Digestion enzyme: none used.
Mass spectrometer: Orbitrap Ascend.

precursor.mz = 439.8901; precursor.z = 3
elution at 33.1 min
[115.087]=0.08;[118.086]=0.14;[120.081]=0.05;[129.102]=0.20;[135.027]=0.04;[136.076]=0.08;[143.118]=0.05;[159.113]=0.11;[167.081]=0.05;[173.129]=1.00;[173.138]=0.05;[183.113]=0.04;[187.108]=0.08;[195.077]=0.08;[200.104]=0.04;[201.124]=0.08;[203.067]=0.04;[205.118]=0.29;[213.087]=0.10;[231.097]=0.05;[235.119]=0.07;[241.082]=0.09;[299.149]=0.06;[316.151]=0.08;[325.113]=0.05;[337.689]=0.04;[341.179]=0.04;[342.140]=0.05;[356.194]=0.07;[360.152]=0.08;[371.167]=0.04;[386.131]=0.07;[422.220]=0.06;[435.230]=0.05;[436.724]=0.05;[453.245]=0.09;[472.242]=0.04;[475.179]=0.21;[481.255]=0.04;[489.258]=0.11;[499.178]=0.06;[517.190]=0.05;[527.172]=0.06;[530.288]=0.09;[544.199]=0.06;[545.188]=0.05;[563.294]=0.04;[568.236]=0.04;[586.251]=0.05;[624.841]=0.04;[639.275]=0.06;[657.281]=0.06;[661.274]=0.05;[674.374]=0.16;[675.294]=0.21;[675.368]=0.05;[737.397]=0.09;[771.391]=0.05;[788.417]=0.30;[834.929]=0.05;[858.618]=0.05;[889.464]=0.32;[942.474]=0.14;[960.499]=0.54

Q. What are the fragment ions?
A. 960.499 [y8], 889.464 [y7], 788.417 [y6], 674.374 [y5], 489.258 [y3], 530.288 [y9++], 241.082 [b2-H2O], 231.097 [a2], 771.391 [y6-NH3], 436.724 [y7-NH3++], 472.242 [y8-NH3++], 337.689 [y5++]

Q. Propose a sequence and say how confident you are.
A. EEVATNGKQRW - 0.99

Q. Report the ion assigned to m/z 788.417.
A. The peak at m/z 788.417 is y6: the last 6 residues (NGKQRW), charge 1+.

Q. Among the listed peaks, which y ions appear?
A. y3, y5, y6, y7, y8 and y9.